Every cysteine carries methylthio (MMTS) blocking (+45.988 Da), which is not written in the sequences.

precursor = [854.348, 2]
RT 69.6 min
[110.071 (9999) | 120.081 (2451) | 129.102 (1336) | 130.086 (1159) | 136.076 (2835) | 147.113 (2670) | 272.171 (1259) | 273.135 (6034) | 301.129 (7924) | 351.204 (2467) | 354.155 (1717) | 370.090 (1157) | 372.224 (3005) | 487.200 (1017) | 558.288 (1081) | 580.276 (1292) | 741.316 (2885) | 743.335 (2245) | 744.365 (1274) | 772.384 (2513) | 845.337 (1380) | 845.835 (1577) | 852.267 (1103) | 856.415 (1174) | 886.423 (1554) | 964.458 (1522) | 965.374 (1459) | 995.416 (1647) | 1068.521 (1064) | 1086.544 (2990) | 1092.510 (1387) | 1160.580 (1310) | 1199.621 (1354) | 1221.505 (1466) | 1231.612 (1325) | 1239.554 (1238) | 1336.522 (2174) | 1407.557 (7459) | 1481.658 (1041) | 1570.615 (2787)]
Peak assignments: y1 (147.11), y3 (351.20), y5 (580.28), y6 (743.34), y7 (856.42), y10 (1221.51), y11 (1336.52), y12 (1407.56), y13 (1570.62), b2 (301.13), b4 (487.20), b7 (852.27), y1-H2O (129.10), y1-NH3 (130.09), b3-H2O (354.16), a2 (273.14), prec-H2O^2 (845.34), prec-NH3^2 (845.84), imm(H) (110.07), imm(F) (120.08), imm(Y) (136.08)
Suggested sequence: HYADCSEIYNDGFK
P(correct): 99%
Modifications: only the fixed ones
Share of listed intensity explained: 67%
Protein: Fibrinogen-like protein 1 (Fgl1, Q5M8C6)
Protein's organism: Rattus norvegicus
Measured neutral mass: 1706.681 Da

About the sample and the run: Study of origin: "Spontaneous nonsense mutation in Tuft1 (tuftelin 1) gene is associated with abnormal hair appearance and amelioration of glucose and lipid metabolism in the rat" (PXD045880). Sample: Rattus norvegicus. Recorded for this sample: strain: BXH6 recombinant inbred; material: liver; genotype: Tuft1 nonsense mutant. Peptides were generated by digestion with trypsin. Run on Orbitrap Exploris 480, fragmented with HCD.